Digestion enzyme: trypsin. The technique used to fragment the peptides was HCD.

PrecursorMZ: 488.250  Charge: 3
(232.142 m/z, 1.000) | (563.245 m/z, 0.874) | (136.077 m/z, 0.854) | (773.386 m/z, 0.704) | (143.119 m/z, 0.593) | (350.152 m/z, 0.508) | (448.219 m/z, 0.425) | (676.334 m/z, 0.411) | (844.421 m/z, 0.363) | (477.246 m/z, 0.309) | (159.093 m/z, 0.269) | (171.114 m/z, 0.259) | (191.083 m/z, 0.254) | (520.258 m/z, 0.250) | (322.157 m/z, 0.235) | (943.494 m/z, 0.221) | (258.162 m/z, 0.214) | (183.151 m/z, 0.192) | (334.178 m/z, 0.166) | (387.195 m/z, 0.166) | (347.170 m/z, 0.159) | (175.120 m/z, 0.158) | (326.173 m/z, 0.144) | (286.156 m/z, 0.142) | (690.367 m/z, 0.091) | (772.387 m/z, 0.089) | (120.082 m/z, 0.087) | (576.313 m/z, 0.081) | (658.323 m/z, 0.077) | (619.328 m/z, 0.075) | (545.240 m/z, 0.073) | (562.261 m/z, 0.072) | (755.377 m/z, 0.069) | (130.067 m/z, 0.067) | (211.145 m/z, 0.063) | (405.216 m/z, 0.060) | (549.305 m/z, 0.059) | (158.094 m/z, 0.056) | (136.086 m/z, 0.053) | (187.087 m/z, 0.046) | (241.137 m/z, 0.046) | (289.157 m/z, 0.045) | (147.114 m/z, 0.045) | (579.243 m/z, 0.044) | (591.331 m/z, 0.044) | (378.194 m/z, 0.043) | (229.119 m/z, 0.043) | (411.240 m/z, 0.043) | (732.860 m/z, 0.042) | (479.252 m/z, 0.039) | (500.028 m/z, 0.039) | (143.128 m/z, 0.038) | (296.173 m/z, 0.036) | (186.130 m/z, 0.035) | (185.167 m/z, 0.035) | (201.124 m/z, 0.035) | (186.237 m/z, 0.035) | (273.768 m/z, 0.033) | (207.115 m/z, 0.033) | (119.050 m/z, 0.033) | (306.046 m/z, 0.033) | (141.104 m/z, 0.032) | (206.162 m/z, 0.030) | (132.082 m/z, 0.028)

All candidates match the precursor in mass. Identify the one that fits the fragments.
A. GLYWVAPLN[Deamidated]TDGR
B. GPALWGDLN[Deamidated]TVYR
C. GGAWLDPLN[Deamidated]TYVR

Option A. Ion matches (b and y): 15 for A, 1 for B and 1 for C.

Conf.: 0.90
Peak assignments: y1 at 175.120, y2 at 232.142, y3 at 347.170, y4 at 448.219, y5 at 563.245, y6 at 676.334, y7 at 773.386, y7++ at 387.195, y8 at 844.421, y9 at 943.494, b2 at 171.114, b3 at 334.178, b4 at 520.258, b5 at 619.328, b6 at 690.367, y1-NH3 at 158.094, y5-H2O at 545.240, y6-H2O at 658.323, y7-H2O at 755.377, y7-H2O++ at 378.194, a2 at 143.119, a5 at 591.331, int PL-CO at 183.151, int LN[Deamidated]-CO at 201.124, int PL at 211.145, int LN[Deamidated] at 229.119, int WV-CO at 258.162, int WV at 286.156, int YW-CO at 322.157, int PLN[Deamidated] at 326.173, int YW at 350.152, Imm-Y at 136.077, Imm-W at 159.093